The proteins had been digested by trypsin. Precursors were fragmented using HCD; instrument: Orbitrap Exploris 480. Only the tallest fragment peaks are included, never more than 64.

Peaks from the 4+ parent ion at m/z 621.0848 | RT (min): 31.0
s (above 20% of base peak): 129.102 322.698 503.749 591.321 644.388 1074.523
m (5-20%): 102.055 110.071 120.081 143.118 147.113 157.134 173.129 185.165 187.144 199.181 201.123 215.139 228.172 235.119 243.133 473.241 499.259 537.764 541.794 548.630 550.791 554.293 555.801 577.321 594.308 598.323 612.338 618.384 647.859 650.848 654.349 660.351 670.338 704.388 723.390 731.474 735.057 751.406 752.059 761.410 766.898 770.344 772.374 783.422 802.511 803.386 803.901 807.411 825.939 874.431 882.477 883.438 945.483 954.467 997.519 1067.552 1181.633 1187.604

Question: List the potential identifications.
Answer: VKFIAHDADLALLEADDPRPFK
Reliability: 99%
Next best: none

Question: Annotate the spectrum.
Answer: 147.113 = y1, 644.388 = y5, 322.698 = y5^2+, 945.483 = y8, 473.241 = y8^2+, 1074.523 = y9, 537.764 = y9^2+, 1187.604 = y10, 594.308 = y10^2+, 650.848 = y11^2+, 752.059 = y20^3+, 228.172 = b2, 882.477 = b8, 997.519 = b9, 499.259 = b9^2+, 555.801 = b10^2+, 1181.633 = b11, 591.321 = b11^2+, 647.859 = b12^2+, 129.102 = y1-H2O, 215.139 = int(LE-CO), 243.133 = int(LE), 102.055 = imm E, 110.071 = imm H, 120.081 = imm F

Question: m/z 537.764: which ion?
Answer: m/z 537.764: y9^2+, the last 9 residues (EADDPRPFK), charge 2+.

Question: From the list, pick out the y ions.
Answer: y1, y5, y8, y9, y10, y11 and y20.

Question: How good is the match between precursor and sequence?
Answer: By calculation the m/z is 621.0839, which means an error of +1.5 ppm.

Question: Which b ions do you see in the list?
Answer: b2, b8, b9, b10, b11 and b12.